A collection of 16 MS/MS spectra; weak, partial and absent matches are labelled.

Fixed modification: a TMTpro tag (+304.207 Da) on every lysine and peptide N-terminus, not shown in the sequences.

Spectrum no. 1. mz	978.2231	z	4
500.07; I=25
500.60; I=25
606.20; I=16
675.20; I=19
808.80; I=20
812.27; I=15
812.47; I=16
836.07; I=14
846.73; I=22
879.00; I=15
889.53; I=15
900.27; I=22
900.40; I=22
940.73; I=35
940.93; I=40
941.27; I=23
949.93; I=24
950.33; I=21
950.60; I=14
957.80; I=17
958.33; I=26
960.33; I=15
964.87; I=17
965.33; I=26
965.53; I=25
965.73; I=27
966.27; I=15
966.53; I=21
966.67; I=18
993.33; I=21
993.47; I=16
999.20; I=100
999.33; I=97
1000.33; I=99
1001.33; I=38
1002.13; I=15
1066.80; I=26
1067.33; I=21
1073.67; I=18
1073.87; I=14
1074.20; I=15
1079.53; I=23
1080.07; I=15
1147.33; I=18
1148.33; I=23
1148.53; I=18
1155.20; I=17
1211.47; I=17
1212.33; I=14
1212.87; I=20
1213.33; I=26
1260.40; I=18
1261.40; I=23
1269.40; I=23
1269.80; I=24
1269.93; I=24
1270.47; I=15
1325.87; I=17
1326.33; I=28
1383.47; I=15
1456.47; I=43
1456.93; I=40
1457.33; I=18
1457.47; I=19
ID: ADN(deam)NFN(deam)KEQQNAFYEILNM(ox)PNLNEEQR
Reliability: long shot
Other possibilities: ADN(deam)NFNKEQQ(deam)NAFYEILNM(ox)PNLNEEQR (long shot); ADN(deam)N(deam)FNKEQQNAFYEILNM(ox)PNLNEEQR (long shot); ADN(deam)NFNKEQQN(deam)AFYEILNM(ox)PNLNEEQR (long shot)
Interpreted peaks for the leading candidate: 606.20 b3+, 675.20 y5+, 999.20 y16++, 1066.80 b13++, 1148.33 b14++, 1212.87 b15++, 1260.40 y10+ or b16-H2O++, 1269.40 b16++, 1325.87 b17++, 1456.47 b19++

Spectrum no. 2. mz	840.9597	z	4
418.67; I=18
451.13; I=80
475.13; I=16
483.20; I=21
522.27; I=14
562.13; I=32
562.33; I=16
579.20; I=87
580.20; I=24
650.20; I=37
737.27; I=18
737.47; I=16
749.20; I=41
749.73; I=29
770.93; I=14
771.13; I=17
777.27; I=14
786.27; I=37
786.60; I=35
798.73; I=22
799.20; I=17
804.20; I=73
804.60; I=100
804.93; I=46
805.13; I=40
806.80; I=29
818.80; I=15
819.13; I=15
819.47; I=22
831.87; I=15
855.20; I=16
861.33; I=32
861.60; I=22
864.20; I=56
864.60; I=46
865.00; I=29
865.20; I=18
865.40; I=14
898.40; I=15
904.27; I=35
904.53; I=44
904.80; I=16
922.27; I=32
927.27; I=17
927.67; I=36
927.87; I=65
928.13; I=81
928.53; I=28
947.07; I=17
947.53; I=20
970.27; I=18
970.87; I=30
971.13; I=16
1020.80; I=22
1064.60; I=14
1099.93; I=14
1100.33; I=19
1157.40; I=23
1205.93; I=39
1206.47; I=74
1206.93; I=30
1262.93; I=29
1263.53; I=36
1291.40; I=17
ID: N(deam)GFIQSLKDDPSQ(deam)SANVLGEAQK
Reliability: likely
Other possibilities: N(deam)GFIQSLKDDPSQSAN(deam)VLGEAQK (long shot); N(deam)GFIQ(deam)SLKDDPSQSANVLGEAQK (long shot)
Taxon: Staphylococcus aureus
Interpreted peaks for the leading candidate: 418.67 y5++, 451.13 y1+, 475.13 y6++, 579.20 y2+, 580.20 y2+ iso1, 650.20 y3+, 737.27 b4+, 806.80 b9++, 864.60 b10++, 947.53 b12-H2O++, 1020.80 b13++, 1064.60 b14++, 1100.33 b15++, 1157.40 b16++, 1206.47 b17++, 1263.53 b18++, 1291.40 b19++

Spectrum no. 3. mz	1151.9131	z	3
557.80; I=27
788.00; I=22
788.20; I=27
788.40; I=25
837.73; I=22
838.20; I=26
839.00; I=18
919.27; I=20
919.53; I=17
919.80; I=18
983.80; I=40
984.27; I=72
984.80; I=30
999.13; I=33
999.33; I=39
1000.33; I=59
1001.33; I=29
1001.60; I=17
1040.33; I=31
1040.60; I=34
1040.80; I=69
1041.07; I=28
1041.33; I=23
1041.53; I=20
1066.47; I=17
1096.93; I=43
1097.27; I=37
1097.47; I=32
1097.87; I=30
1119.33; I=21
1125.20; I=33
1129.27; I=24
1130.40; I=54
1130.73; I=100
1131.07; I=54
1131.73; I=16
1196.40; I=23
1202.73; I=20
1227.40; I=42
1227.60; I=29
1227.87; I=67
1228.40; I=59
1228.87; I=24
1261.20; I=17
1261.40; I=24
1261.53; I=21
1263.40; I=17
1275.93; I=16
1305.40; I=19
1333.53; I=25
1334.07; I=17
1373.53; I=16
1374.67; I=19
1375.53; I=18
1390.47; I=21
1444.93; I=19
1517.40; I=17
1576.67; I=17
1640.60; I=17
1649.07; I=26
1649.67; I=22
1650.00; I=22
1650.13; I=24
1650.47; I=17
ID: FNKDQQSAFYEILNM(ox)PN(deam)LNEEQR
Reliability: likely
Other possibilities: FNKDQQSAFYEILN(deam)M(ox)PNLNEEQR (long shot)
Taxon: Staphylococcus aureus
Interpreted peaks for the leading candidate: 788.20 y6+, 838.20 b9++, 919.80 b10++, 984.27 b11++, 999.33 y16++, 1000.33 y8+, 1001.33 y8+ iso1, 1001.60 y22+++, 1040.80 b12++, 1096.93 b13++, 1227.87 b15++, 1261.40 y10+, 1333.53 b17++, 1374.67 y11+, 1375.53 y11+ iso1, 1390.47 b18++, 1444.93 y21++, 1576.67 b21++, 1640.60 b22++

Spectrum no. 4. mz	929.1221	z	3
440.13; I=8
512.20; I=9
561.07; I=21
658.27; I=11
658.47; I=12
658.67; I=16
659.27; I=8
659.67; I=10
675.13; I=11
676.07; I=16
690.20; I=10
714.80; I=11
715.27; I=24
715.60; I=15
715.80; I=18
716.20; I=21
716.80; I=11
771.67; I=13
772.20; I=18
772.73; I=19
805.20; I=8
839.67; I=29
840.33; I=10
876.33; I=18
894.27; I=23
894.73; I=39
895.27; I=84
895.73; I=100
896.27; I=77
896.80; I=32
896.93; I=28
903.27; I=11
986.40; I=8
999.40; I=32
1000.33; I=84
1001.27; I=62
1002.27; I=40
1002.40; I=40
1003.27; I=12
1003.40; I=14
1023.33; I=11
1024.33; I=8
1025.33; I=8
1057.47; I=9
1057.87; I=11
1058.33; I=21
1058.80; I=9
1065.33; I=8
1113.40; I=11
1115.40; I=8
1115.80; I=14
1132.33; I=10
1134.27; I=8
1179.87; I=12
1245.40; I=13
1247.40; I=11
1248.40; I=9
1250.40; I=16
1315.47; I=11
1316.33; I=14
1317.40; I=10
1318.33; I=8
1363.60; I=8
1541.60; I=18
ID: EQQN(deam)AFYEILNMPNLNEEQR
Reliability: toss-up
Other possibilities: EQQ(deam)NAFYEILNMPNLNEEQR (long shot); EQ(deam)QNAFYEILNMPNLNEEQR (long shot)
Interpreted peaks for the leading candidate: 561.07 y4+, 675.13 y5+, 690.20 b3+, 771.67 b10++, 805.20 b4+, 876.33 b5+, 894.27 b12++, 999.40 y8+, 1023.33 b6+, 1024.33 b6+ iso1, 1113.40 y9-NH3+ or b16++, 1315.47 b8+, 1541.60 b10+

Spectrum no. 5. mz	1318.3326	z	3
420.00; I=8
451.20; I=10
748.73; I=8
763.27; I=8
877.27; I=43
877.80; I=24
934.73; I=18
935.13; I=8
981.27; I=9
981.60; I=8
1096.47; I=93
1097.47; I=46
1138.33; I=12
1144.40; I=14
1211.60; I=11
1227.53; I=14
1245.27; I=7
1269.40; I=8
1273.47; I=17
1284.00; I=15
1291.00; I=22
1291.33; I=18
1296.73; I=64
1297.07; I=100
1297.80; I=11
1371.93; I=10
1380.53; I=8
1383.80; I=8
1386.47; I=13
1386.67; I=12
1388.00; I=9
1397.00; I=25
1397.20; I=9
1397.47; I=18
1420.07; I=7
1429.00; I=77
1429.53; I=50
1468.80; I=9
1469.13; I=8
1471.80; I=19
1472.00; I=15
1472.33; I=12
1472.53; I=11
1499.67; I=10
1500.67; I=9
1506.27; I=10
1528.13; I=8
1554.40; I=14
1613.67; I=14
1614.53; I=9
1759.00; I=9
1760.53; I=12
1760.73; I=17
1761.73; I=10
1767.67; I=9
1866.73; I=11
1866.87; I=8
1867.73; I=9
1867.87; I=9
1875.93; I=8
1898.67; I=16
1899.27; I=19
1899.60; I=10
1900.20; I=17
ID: DQQSAFYEILNM(ox)PNLN(deam)EEQRN(deam)GFIQSLK
Reliability: toss-up
Other possibilities: DQQSAFYEILNM(ox)PNLNEEQ(deam)RN(deam)GFIQSLK (long shot); DQQSAFYEILNM(ox)PN(deam)LNEEQRN(deam)GFIQSLK (long shot)
Taxon: Staphylococcus aureus
Interpreted peaks for the leading candidate: 420.00 b1+, 451.20 y1+, 748.73 y10++, 763.27 b4+, 877.27 y12++, 935.13 y13++, 981.27 b6+, 1096.47 y7+, 1097.47 y7+ iso1, 1144.40 b7+, 1211.60 y8+, 1227.53 y18++, 1273.47 b8+, 1284.00 y19++, 1371.93 b20++, 1386.47 b9+, 1420.07 b21-H2O++, 1429.00 b21++, 1499.67 b10+, 1500.67 b10+ iso1, 1613.67 b11+, 1614.53 b11+ iso1, 1760.73 b12+, 1761.73 b12+ iso1, 1767.67 y27++

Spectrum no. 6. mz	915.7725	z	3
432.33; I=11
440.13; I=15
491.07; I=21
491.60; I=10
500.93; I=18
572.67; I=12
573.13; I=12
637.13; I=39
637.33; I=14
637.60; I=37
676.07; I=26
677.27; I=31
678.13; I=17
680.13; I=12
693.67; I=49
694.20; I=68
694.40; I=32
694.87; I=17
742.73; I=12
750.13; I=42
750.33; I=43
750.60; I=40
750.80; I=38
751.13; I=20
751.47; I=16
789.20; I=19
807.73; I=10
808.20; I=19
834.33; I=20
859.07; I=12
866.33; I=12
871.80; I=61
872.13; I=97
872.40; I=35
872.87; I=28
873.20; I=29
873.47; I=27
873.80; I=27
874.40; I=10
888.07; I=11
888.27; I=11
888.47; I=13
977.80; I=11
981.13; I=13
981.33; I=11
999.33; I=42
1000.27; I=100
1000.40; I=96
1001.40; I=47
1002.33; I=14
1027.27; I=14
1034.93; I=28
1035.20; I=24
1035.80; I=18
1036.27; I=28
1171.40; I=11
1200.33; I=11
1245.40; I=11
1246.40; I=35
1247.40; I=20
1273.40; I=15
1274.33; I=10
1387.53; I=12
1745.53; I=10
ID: DQQSAFYEILN(deam)MPNLN(deam)EEQR
Reliability: long shot
Other possibilities: DQQSAFYEILNMPN(deam)LN(deam)EEQR (long shot); DQQSAFYEILNMPNLN(deam)EEQ(deam)R (long shot); DQQSAFYEILN(deam)MPNLNEEQ(deam)R (long shot)
Interpreted peaks for the leading candidate: 637.33 b8++, 676.07 y5+ or b3+, 680.13 y11++, 750.33 b10++, 789.20 y6+, 808.20 b11++, 834.33 b5+, 981.13 b6+, 1000.27 y8+, 1035.20 y17++ or b15++, 1245.40 a8+, 1246.40 y10+, 1247.40 y10+ iso1, 1273.40 b8+, 1274.33 b8+ iso1, 1745.53 b12+

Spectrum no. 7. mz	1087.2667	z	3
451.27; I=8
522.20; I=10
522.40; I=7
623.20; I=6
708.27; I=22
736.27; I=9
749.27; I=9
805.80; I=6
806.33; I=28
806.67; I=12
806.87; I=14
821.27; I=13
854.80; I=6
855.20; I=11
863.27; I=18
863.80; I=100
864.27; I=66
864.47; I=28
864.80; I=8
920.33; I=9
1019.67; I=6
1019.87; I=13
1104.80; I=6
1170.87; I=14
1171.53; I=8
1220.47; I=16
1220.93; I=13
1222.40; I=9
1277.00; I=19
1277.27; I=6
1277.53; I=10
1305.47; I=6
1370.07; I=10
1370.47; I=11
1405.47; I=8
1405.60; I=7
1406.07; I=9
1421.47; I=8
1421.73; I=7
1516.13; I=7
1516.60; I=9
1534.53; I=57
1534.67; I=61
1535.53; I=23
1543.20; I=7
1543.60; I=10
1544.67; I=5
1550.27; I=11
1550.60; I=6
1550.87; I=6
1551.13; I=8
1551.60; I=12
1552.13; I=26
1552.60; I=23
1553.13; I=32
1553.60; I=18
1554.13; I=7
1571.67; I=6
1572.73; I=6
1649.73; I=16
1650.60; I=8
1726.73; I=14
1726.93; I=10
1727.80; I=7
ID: NGFIQSLKDDPSQSAN(deam)LLAEAK
Reliability: toss-up
Other possibilities: NGFIQSLKDDPSQ(deam)SANLLAEAK (toss-up)
Taxon: Staphylococcus aureus
Interpreted peaks for the leading candidate: 451.27 y1+, 522.20 y2+, 623.20 b3+, 708.27 a4+, 736.27 b4+, 749.27 b8++, 806.33 b9++, 863.80 b10++, 864.27 b5+, 1019.87 b13++, 1370.07 b20++, 1405.47 b21++, 1421.47 y21++, 1726.73 b10+

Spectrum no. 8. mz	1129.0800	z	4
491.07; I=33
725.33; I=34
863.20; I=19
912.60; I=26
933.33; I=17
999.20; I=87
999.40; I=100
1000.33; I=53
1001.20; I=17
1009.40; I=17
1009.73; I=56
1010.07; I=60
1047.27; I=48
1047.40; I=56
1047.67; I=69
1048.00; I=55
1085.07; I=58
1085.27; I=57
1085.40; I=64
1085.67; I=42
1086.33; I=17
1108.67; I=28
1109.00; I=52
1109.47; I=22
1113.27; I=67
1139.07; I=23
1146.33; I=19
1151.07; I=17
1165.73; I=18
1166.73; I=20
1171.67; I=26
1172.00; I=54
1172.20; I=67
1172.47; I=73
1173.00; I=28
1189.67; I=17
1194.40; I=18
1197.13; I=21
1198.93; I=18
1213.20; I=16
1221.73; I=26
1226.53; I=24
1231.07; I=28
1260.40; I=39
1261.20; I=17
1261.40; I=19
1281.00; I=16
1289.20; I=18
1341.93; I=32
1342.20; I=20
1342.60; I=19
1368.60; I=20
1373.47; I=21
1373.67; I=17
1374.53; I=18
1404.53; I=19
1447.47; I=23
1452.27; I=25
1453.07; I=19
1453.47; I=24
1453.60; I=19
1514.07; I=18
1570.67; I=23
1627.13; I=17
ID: ADAQQNKFNKDQQSAFYEILNM(ox)PNLNEEQR as its M+1 isotope
Reliability: toss-up
Other possibilities: ADAQQN(deam)KFNKDQQSAFYEILNM(ox)PNLNEEQR (long shot); ADAQQNKFNKDQQ(deam)SAFYEILNM(ox)PNLNEEQR (long shot); ADAQQ(deam)NKFNKDQQSAFYEILNM(ox)PNLNEEQR (long shot)
Interpreted peaks for the leading candidate: 491.07 b2+, 863.20 b15+++, 999.40 y8+, 1000.33 y8+ iso1, 1009.73 b18+++, 1047.40 b19+++, 1085.07 b20+++, 1146.33 y9+, 1151.07 b12++, 1172.20 b22+++, 1194.40 y24+++, 1260.40 y10+, 1261.20 y10+ iso1, 1373.47 y11+, 1514.07 b18++, 1570.67 b19++, 1627.13 b20++

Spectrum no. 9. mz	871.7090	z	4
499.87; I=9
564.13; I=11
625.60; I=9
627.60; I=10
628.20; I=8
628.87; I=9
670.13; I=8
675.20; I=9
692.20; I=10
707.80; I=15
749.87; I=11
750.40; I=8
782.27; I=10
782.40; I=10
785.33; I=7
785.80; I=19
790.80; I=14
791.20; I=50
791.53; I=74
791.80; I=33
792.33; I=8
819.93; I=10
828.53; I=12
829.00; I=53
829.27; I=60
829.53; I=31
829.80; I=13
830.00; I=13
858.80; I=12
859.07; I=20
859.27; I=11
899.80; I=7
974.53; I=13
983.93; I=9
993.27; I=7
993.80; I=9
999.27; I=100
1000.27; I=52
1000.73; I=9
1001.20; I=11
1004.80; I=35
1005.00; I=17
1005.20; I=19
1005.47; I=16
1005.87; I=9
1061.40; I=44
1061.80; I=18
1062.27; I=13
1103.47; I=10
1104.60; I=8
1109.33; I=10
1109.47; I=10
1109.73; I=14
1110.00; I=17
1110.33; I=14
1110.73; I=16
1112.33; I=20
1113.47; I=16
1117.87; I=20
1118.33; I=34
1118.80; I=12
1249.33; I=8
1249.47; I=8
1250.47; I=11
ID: FNKEQQN(deam)AFYEILHLPNLNEEQR
Reliability: toss-up
Other possibilities: FNKEQ(deam)QNAFYEILHLPNLNEEQR (long shot); FN(deam)KEQQNAFYEILHLPNLNEEQR (long shot); FNKEQQ(deam)NAFYEILHLPNLNEEQR (long shot)
Taxon: Staphylococcus aureus
Interpreted peaks for the leading candidate: 499.87 b3++, 628.20 b5++, 675.20 y5+, 749.87 b7++, 785.33 b8++, 791.53 b14+++, 829.27 b15+++, 859.07 b9++, 899.80 b17+++, 993.80 y16++, 999.27 y8+, 1000.27 y8+ iso1, 1004.80 b11++, 1061.80 b12++, 1110.73 b4-NH3+, 1118.33 b13++, 1249.47 y10+

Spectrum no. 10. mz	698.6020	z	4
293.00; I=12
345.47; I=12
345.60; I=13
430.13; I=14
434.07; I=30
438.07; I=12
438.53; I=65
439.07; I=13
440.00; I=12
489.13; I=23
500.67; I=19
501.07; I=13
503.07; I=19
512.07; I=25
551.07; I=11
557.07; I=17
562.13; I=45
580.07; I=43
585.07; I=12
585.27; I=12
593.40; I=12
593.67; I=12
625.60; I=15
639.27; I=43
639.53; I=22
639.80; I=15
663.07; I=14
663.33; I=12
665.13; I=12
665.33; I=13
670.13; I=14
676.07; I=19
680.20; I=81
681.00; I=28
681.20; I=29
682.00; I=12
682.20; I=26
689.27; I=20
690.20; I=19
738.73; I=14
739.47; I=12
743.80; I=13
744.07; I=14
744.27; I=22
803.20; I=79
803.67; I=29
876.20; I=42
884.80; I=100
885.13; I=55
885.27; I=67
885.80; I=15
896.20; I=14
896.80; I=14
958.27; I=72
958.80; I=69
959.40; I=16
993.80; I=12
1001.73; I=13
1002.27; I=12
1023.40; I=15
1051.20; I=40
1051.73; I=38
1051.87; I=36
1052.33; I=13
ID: EQQN(deam)AFYEILHLPNLNEEQ(deam)R
Reliability: toss-up
Other possibilities: EQQN(deam)AFYEILHLPNLN(deam)EEQR (long shot); EQQN(deam)AFYEILHLPN(deam)LNEEQR (long shot); EQQ(deam)NAFYEILHLPNLNEEQ(deam)R (long shot)
Taxon: Staphylococcus aureus
Interpreted peaks for the leading candidate: 434.07 b1+, 562.13 y4+ or b2+, 625.60 y10++, 639.27 y15+++, 663.07 y16+++, 676.07 y5+, 738.73 y12++, 803.20 y13++, 876.20 b5+, 884.80 y14++, 958.27 y15++, 993.80 y16++, 1023.40 b6+, 1051.20 y17++

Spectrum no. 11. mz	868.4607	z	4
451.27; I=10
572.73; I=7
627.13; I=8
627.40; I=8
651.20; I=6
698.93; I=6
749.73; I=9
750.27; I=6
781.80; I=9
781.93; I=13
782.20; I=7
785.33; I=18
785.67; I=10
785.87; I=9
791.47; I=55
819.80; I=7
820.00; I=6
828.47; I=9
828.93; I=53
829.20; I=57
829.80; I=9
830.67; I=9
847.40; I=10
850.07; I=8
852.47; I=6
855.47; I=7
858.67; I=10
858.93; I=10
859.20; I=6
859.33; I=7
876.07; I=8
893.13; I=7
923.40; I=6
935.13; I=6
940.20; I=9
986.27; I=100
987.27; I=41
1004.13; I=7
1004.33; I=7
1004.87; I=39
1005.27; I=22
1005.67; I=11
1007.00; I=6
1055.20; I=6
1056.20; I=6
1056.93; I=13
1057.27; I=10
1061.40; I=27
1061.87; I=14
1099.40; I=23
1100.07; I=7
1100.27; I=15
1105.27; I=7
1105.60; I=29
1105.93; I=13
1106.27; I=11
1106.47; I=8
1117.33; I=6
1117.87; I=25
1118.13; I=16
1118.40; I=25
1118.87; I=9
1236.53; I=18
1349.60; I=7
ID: FNKEQQN(deam)AFYEILHLPNLTEEQR
Reliability: toss-up
Other possibilities: FN(deam)KEQQNAFYEILHLPNLTEEQR (long shot); FNKEQ(deam)QNAFYEILHLPNLTEEQR (long shot); FNKEQQ(deam)NAFYEILHLPNLTEEQR (long shot)
Taxon: Staphylococcus aureus
Interpreted peaks for the leading candidate: 749.73 b7++, 782.20 y19+++, 785.33 b8++, 791.47 b14+++, 829.20 b15+++, 858.93 b9++, 986.27 y8+, 987.27 y8+ iso1, 1004.87 b11++, 1056.93 b21+++, 1061.40 b12++, 1099.40 y9+, 1117.87 b13++, 1236.53 y10+, 1349.60 y11+

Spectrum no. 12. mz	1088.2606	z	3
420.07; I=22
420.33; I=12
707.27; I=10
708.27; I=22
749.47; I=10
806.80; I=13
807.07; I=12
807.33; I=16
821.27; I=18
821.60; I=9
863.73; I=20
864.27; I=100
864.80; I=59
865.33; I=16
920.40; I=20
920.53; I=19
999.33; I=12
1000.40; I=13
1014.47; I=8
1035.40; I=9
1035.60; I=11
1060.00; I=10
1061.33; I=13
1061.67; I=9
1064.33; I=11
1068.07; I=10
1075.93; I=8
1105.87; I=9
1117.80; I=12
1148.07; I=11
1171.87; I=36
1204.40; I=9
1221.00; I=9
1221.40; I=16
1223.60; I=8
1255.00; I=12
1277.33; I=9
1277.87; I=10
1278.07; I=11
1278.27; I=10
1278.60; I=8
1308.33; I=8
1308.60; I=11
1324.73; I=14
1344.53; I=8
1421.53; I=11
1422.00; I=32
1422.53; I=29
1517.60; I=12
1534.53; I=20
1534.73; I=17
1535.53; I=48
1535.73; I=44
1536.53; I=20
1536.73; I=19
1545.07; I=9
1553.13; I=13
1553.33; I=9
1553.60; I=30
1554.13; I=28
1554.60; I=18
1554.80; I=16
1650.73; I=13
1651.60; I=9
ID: N(deam)GFIQSLKDDPSQSTN(deam)VLGEAK
Reliability: likely
Other possibilities: NGFIQ(deam)SLKDDPSQSTN(deam)VLGEAK (long shot)
Taxon: Staphylococcus aureus
Interpreted peaks for the leading candidate: 420.07 b1+, 708.27 y4+, 749.47 b8++, 806.80 b9++, 821.27 y5+, 864.27 b10++, 920.40 y6+, 1035.60 y7+, 1171.87 b16++, 1221.40 b17++, 1223.60 y9+, 1278.07 b18++, 1422.00 y21++, 1535.53 y12+, 1650.73 y13+, 1651.60 y13+ iso1

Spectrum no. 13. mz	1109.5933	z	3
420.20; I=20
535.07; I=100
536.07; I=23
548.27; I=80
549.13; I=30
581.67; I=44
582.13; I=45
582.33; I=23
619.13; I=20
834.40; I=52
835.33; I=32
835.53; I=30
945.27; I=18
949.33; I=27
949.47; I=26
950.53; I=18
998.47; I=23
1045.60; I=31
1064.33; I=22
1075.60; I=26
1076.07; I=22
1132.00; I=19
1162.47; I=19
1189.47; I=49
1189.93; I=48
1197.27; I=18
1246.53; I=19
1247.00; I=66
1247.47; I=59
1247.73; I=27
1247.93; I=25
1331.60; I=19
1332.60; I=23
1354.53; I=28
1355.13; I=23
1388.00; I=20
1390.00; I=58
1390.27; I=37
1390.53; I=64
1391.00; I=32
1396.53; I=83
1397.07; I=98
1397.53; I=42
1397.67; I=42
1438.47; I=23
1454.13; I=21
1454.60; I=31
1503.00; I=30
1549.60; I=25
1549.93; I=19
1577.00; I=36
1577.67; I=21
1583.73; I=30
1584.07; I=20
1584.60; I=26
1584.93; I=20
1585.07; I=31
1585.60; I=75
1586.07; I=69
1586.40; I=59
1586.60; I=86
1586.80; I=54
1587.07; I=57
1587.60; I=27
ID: DDPSQSANVLGEAQ(deam)KLN(deam)DSQAPK
Reliability: toss-up
Other possibilities: DDPSQSAN(deam)VLGEAQKLN(deam)DSQAPK (long shot); DDPSQSANVLGEAQ(deam)KLNDSQ(deam)APK (long shot); DDPSQ(deam)SANVLGEAQKLN(deam)DSQAPK (long shot)
Interpreted peaks for the leading candidate: 420.20 b1+, 535.07 b2+, 536.07 b2+ iso1, 548.27 y2+, 549.13 y2+ iso1, 619.13 y3+, 834.40 y5+, 835.33 y5+ iso1, 949.33 y6+, 998.47 y13++, 1064.33 y7+, 1075.60 b15++, 1132.00 b16++, 1189.47 b17++, 1197.27 y17++, 1247.00 b18++, 1331.60 b10+, 1354.53 b20++, 1390.53 b21++, 1397.07 y21++, 1438.47 b22++, 1454.60 y22++

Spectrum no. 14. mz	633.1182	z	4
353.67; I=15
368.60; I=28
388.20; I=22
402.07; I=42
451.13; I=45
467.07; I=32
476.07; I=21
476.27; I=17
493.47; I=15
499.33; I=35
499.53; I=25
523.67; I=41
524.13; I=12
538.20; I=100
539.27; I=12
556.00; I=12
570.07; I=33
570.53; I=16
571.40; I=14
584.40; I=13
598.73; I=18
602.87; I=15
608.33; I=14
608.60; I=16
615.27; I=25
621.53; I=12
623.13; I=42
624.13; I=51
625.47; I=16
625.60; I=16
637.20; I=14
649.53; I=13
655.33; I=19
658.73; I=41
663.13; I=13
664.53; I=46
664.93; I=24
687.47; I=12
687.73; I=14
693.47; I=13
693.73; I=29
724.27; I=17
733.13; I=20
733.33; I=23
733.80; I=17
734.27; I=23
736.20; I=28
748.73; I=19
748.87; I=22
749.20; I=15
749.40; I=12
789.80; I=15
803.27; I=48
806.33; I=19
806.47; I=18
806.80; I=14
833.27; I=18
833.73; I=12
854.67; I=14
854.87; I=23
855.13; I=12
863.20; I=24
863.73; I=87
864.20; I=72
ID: NGFIQSLKDDPS(-h2o)VSK
Reliability: toss-up
Other possibilities: NGFIQSLKDD(-h2o)PSVSK (long shot)
Interpreted peaks for the leading candidate: 402.07 y5++, 451.13 y1+, 476.07 b2+, 523.67 b7-H2O++, 538.20 y2+, 539.27 y2+ iso1, 623.13 b3+, 637.20 y3+, 733.33 y8++, 736.20 b4+, 748.87 b8++, 789.80 y9++, 803.27 y5+, 806.33 b9++, 833.27 y10++, 863.73 b10++

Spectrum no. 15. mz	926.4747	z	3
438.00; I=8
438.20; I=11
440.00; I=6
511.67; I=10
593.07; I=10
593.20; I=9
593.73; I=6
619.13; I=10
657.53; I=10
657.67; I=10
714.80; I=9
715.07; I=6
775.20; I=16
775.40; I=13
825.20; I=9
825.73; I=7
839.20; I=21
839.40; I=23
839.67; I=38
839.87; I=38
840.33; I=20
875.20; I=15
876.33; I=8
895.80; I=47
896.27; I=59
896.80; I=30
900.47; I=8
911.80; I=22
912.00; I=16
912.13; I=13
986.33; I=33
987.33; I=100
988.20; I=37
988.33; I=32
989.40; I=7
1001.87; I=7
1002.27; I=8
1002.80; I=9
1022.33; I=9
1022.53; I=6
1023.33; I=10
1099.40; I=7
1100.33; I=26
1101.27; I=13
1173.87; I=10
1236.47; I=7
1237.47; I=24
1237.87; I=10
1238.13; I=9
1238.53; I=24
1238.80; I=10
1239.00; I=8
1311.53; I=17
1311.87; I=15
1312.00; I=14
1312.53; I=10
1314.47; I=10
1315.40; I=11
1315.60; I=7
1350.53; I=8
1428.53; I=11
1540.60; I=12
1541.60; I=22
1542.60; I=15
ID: EQQNAFYEILHLPN(deam)LTEEQR
Reliability: very likely
Theoretical neutral mass: 2776.3993 Da
Backbone bonds with an ion: 10 of 19
Taxon: Staphylococcus aureus
Order not fixed by the main ion series: E1-A5, Y7-E8, P13-N14, L15-E17, Q19-R20
Interpreted peaks: 619.13 y10++, 775.20 y6+, 839.67 b11++, 875.20 b5+, 876.33 b5+ iso1, 896.27 b12++, 987.33 y8+, 988.20 y8+ iso1, 1002.27 b14++, 1022.33 b6+, 1099.40 y18-H2O++, 1100.33 y9+, 1101.27 y9+ iso1, 1173.87 b17++, 1237.47 y10+, 1238.53 b18++, 1314.47 b8+, 1315.40 b8+ iso1, 1350.53 y11+, 1540.60 b10+

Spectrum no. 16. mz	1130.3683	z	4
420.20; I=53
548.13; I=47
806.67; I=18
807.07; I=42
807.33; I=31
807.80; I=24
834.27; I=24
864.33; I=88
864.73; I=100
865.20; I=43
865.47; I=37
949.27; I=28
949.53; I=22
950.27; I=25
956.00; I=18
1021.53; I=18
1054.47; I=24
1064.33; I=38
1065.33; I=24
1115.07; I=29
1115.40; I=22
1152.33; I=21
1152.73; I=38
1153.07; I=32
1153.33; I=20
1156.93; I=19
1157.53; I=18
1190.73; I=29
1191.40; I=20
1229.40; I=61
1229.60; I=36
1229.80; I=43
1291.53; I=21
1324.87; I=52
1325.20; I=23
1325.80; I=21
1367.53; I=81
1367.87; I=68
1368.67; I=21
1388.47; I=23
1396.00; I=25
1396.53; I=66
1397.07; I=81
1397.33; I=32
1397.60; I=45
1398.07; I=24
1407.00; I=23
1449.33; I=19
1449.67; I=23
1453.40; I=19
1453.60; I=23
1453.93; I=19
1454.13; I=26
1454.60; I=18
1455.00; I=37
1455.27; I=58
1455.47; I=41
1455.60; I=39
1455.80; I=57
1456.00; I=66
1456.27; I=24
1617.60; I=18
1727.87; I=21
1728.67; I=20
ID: N(deam)GFIQSLKDDPSQSANVLGEAQKLN(deam)DSQAPK
Reliability: long shot
Other possibilities: N(deam)GFIQSLKDDPSQSAN(deam)VLGEAQKLNDSQAPK (long shot); N(deam)GFIQSLKDDPSQ(deam)SANVLGEAQKLNDSQAPK (long shot); N(deam)GFIQSLKDDPSQSANVLGEAQ(deam)KLNDSQAPK (long shot)
Interpreted peaks for the leading candidate: 420.20 b1+, 548.13 y2+, 807.07 b9++, 834.27 y5+, 864.73 b10++, 949.27 y6+, 1054.47 y14++, 1064.33 y7+, 1156.93 b16++, 1190.73 b25+++, 1291.53 b19++, 1396.53 y21++, 1454.13 y22++, 1455.27 b22++, 1727.87 b10+ or b24++

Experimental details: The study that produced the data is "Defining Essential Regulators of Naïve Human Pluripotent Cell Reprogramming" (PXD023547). The sample was prepared from Homo sapiens. Experimental condition: material: pluripotent stem cell chromatin; extract: anti-PCGF3+5 chromatin immunoprecipitation (RIME). Protease used: trypsin. Tandem mass spectra were obtained on Orbitrap Fusion Lumos by means of CID fragmentation. Fragments were measured at unit resolution, so match them within 0.5 m/z.